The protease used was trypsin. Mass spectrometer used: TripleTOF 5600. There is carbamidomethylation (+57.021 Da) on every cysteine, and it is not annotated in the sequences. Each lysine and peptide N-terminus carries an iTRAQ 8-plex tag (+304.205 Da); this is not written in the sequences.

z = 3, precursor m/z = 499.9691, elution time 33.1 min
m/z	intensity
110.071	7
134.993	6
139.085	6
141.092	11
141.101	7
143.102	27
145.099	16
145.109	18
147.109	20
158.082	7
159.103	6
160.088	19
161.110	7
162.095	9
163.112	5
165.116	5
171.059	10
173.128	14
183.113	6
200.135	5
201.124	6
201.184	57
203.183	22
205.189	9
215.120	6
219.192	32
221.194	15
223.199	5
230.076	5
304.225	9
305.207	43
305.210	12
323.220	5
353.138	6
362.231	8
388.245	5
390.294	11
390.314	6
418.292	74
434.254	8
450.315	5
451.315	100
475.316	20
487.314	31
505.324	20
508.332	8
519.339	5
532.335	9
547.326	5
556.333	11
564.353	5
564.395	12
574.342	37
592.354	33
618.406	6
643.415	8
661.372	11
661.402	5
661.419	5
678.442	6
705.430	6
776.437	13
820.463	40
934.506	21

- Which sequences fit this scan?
  LSSLDNLK
Reliability: 99%
Also possible: none in contention

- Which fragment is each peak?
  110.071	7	none
134.993	6	none
139.085	6	none
141.092	11	none
141.101	7	none
143.102	27	none
145.099	16	none
145.109	18	none
147.109	20	none
158.082	7	none
159.103	6	none
160.088	19	none
161.110	7	none
162.095	9	none
163.112	5	none
165.116	5	none
171.059	10	none
173.128	14	internal-SL-CO
183.113	6	internal-SL-H2O
200.135	5	none
201.124	6	internal-SL
201.184	57	none
203.183	22	none
205.189	9	none
215.120	6	none
219.192	32	none
221.194	15	none
223.199	5	none
230.076	5	internal-DN
304.225	9	none
305.207	43	none
305.210	12	tag ion
323.220	5	none
353.138	6	none
362.231	8	none
388.245	5	none
390.294	11	a(1)
390.314	6	none
418.292	74	b(1)
434.254	8	none
450.315	5	none
451.315	100	y(1)
475.316	20	none
487.314	31	b(2)-H2O
505.324	20	b(2)
508.332	8	none
519.339	5	none
532.335	9	none
547.326	5	none
556.333	11	none
564.353	5	a(3)
564.395	12	y(2)
574.342	37	b(3)-H2O
592.354	33	b(3)
618.406	6	none
643.415	8	none
661.372	11	none
661.402	5	none
661.419	5	y(3)-NH3
678.442	6	y(3)
705.430	6	b(4)
776.437	13	y(4)-NH3
820.463	40	b(5)
934.506	21	b(6)

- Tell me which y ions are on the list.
  y1, y2 and y3.

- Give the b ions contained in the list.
  b1, b2, b3, b4, b5 and b6.